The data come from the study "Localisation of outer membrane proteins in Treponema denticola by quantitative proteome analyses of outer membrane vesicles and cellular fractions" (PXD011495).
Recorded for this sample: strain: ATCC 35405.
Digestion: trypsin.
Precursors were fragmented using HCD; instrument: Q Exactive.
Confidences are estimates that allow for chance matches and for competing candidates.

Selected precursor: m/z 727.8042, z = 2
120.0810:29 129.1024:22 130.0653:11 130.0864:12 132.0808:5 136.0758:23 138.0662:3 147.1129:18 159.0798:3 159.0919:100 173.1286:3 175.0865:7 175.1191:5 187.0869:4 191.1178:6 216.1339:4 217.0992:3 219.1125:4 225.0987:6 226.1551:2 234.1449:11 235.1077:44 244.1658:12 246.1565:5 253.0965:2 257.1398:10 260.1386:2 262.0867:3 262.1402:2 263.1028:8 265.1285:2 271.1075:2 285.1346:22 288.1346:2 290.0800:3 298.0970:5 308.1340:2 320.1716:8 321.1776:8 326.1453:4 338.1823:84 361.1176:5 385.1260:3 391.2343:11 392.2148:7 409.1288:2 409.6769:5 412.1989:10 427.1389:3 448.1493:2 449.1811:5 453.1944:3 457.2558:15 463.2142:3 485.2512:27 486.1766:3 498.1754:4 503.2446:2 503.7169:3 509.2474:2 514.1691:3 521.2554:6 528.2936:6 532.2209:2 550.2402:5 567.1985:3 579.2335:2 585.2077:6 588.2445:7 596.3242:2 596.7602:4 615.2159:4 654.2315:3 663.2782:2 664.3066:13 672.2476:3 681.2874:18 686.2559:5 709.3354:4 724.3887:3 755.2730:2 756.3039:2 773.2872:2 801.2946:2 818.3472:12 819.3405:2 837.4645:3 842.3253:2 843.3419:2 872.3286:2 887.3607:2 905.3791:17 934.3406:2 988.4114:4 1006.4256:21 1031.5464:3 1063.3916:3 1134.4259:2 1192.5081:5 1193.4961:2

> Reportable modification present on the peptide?
Yes: carbamidomethylation on C7.

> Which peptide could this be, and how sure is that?
1) DFWTSHC(+57.02)EASSK: confident, 99%

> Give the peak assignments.
120.0810	imm. F
129.1024	y1-H2O
130.0864	y1-NH3
147.1129	y1
159.0919	imm. W
216.1339	y2-H2O
225.0987	SH internal
234.1449	y2
235.1077	a2
260.1386	WT-CO internal
262.0867	C(+57.02)E-CO internal
263.1028	b2
288.1346	WT internal
290.0800	C(+57.02)E internal
298.0970	HC(+57.02) internal
308.1340	TSH-H2O internal
321.1776	y3
326.1453	TSH internal
361.1176	C(+57.02)EA internal
385.1260	SHC(+57.02) internal
392.2148	y4
409.1288	HC(+57.02)E-H2O internal
409.6769	y7^2
427.1389	HC(+57.02)E internal
448.1493	C(+57.02)EAS internal
449.1811	b3
453.1944	y8^2
486.1766	TSHC(+57.02) internal
498.1754	HC(+57.02)EA internal
503.2446	y5-H2O
503.7169	y9^2
514.1691	SHC(+57.02)E internal
521.2554	y5
532.2209	b4-H2O
588.2445	y10-NH3^2
596.7602	y10^2
663.2782	y6-H2O
681.2874	y6
756.3039	b6-H2O
818.3472	y7
887.3607	y8-H2O
905.3791	y8
988.4114	y9-H2O
1006.4256	y9
1063.3916	b8
1134.4259	b9
1192.5081	y10

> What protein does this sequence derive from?
Lipoprotein (TDE_2211, Q73KK7), residues 149 to 160.

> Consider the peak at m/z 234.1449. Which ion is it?
Ion: y2. m/z: 234.1449. Corresponds to the last 2 residues (SK), charge 1+.